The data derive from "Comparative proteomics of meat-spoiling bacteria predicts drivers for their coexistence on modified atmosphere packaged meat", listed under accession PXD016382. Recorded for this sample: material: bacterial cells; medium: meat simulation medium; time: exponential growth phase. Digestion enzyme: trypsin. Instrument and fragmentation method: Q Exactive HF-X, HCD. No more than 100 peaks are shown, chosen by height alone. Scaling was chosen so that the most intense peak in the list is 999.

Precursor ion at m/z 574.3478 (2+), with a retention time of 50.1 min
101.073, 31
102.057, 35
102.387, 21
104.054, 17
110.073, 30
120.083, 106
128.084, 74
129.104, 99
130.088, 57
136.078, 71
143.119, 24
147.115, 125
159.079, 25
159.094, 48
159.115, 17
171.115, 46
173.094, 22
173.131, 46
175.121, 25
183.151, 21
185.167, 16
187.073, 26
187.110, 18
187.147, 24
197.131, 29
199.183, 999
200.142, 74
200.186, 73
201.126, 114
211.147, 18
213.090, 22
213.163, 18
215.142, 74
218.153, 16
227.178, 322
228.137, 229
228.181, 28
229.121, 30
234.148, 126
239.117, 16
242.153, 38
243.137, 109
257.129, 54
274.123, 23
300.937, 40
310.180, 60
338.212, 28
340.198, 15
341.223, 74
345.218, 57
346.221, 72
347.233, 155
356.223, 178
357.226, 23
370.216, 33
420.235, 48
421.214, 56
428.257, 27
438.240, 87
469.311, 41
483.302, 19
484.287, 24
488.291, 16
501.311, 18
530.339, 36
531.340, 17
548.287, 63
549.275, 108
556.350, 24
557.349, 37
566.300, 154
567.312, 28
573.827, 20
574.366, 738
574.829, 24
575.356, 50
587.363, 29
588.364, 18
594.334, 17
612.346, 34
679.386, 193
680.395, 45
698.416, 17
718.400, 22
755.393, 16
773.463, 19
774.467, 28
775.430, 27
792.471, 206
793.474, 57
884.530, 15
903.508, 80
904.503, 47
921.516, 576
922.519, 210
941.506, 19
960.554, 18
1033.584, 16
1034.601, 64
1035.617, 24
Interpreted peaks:
147.115 → y1
310.180 → y2
438.240 → y3
566.300 → y4
679.386 → y5
340.198 → y5 2+
792.471 → y6
921.516 → y7
1034.601 → y8
227.178 → b2
356.223 → b3
469.311 → b4
129.104 → y1-H2O
130.088 → y1-NH3
421.214 → y3-NH3
548.287 → y4-H2O
549.275 → y4-NH3
903.508 → y7-H2O
338.212 → b3-H2O
199.183 → a2
215.142 → internal IE-CO
242.153 → internal IQ
243.137 → internal IE
257.129 → internal QQ
370.216 → internal IQQ
483.302 → internal LIQQ
101.073 → imm(Q)
102.057 → imm(E)
136.078 → imm(Y)
200.186 → a2 iso1
228.181 → b2 iso1
357.226 → b3 iso1
680.395 → y5 iso1
793.474 → y6 iso1
922.519 → y7 iso1
Putative peptide: LIELIQQYK, 0.99
Calculated mass: 1146.6649 Da
Intensity explained: 58%
Backbone bonds with an ion: 8 of 8
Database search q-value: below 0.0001
Observed mass: 1146.681 Da
Order taken from the database: none